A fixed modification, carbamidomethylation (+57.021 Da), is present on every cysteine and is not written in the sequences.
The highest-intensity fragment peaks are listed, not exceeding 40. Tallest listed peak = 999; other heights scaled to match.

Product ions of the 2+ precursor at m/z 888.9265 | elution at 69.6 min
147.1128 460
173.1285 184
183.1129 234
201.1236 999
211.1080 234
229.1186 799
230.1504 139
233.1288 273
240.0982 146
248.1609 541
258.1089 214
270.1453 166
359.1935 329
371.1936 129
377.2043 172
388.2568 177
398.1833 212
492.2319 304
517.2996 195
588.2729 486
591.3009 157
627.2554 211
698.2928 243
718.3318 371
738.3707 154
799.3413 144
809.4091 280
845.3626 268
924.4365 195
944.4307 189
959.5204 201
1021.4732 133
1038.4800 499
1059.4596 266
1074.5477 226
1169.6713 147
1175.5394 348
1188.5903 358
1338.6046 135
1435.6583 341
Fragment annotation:
147.1128 y1
248.1609 y2
377.2043 y3
492.2319 y4
591.3009 y5
738.3707 y6
809.4091 y7
924.4365 y8
1038.4800 y9
1175.5394 y10
588.2729 y10(2+)
1338.6046 y11
1435.6583 y12
718.3318 y12(2+)
229.1186 b2
230.1504 y2-18
359.1935 y3-18
211.1080 b2-18
1021.4732 b9-18
201.1236 a2
398.1833 internal-PYH
627.2554 internal-PYHND
698.2928 internal-PYHNDA
Top candidate: EVLPYHNDAFVDETK
Conf.: 99%
Could also be: none
Modifications: none; Calculated mass: 1775.8366 Da; Precursor mass error: +1.0 ppm; Backbone bonds with an ion: 13 of 14; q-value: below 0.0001; Stretches of unproven order: E1-V2

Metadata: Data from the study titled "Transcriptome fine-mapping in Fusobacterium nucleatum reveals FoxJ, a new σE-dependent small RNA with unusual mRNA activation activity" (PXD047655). Biological source: Fusobacterium nucleatum subsp. nucleatum ATCC 23726. Sample conditions: strain: ATCC 23726; material: cells; genome: NZ_CP028109.1. The proteins were cleaved with trypsin. Which instrument and fragmentation? Orbitrap Fusion and HCD.